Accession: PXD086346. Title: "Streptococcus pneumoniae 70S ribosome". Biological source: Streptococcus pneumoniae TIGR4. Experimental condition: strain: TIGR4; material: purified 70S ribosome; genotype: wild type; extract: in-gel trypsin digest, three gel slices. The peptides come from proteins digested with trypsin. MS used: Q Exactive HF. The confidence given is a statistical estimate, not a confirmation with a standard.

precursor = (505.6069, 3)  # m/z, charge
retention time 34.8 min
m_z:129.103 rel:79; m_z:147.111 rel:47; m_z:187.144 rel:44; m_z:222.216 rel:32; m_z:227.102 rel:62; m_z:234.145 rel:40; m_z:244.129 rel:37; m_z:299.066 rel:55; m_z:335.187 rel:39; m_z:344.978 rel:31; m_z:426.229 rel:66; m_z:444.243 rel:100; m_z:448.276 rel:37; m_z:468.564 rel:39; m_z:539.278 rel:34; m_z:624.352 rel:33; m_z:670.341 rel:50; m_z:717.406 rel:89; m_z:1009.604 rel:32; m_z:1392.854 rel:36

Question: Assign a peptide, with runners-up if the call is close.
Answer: {"KDVTPEQPTAITSK": 0.99}

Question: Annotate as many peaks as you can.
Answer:
y1-H2O+	129.103
y1+	147.111
b2-NH3+	227.102
y2+	234.145
b2+	244.129
y3+	335.187
b4-H2O+	426.229
b4+	444.243
y4+	448.276
b6+	670.341
y7+	717.406

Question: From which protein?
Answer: Membrane protein insertase YidC 1 (yidC1, Q97NP5), residues 281 to 294.

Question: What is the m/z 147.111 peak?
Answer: Peak m/z 147.111 -> y1+: the last residue (K), charge 1+.